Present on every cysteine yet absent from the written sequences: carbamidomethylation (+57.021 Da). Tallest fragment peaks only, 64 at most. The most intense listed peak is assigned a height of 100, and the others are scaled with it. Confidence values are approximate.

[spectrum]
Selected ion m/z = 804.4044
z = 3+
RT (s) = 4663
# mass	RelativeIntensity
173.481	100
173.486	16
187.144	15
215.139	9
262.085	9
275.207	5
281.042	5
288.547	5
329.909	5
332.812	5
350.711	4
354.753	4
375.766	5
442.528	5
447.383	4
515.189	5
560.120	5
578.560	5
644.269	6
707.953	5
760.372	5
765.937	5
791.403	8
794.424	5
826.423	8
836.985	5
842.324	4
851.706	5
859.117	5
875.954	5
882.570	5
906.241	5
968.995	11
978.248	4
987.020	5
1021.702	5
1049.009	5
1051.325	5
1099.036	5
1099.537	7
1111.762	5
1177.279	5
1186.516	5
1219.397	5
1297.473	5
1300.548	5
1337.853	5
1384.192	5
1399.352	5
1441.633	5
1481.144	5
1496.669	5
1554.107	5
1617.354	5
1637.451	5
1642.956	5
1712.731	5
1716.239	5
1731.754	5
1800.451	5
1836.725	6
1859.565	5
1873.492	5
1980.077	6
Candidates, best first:
1) TITCNAVAPGFIASDM(+15.99)TAAIDKK - 60%
Observed mass: 2410.191 Da
Peaks accounted for: 187.144: a2; 215.139: b2; 826.423: y16^2; 1099.537: y21^2 iso1; 644.269: b6-NH3; 875.954: y17^2; 760.372: b7; 275.207: y2; 1099.036: y21^2; 794.424: y16-CH4SO^2

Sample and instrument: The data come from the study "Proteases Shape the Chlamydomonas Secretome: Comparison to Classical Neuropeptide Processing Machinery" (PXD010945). In terms of species, the sample is from Chlamydomonas reinhardtii. Recorded for this sample: material: soluble secretome of mating gametes; extract: SDS-PAGE gel slice, tryptic digest. The proteins had been digested by trypsin. Fragmentation was carried out by HCD, with Orbitrap Fusion as the instrument.